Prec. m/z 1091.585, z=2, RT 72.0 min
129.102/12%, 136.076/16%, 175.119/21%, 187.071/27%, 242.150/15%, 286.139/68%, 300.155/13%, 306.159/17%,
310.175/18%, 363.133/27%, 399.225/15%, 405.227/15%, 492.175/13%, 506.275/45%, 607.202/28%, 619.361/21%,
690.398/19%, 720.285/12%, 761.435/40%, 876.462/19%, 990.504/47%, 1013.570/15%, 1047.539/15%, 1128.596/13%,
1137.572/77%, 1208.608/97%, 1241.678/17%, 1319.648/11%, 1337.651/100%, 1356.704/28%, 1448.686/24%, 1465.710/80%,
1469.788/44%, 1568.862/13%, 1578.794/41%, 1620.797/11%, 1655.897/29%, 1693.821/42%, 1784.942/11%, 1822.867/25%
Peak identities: nothing assigned
Peptide call: no confident match
Observed mass: 2181.155 Da

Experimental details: Sample details: organism: Metallosphaera javensis; material: whole cells; treatment: none (host monoculture). Digest: trypsin. Setup: Orbitrap Exploris 480, HCD.